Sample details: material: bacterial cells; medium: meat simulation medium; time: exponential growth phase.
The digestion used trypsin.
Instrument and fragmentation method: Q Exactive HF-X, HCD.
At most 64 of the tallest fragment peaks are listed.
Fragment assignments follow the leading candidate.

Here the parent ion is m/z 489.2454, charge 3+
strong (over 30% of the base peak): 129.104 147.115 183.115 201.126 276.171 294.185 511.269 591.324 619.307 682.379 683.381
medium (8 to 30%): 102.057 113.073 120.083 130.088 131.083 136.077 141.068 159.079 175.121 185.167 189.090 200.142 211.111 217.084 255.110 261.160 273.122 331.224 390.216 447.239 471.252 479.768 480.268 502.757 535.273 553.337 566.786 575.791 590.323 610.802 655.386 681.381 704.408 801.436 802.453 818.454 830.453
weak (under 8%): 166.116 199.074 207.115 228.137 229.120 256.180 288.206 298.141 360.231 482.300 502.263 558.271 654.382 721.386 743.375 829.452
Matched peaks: 102.057 = a1 | 136.077 = imm Y | 166.116 = y2 2+ | 175.121 = y1 | 201.126 = a2 | 211.111 = b2-H2O | 229.120 = b2 | 298.141 = b3-H2O | 331.224 = y2 | 390.216 = y6 2+ | 447.239 = y7 2+ | 502.263 = y8-H2O 2+ | 502.757 = y8-NH3 2+ | 511.269 = y8 2+ | 566.786 = y9-H2O 2+ | 575.791 = y9 2+ | 619.307 = y10 2+
Best match: EVSEQNGYIDRR
Assignment confidence: 99%
Chemical formula: C60H96N20O23; Calculated mass: 1464.6957 Da; Error: +12.7 ppm; Share of listed intensity explained: 32%; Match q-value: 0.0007; Residues the ladder does not order: E1-V2, G7-D10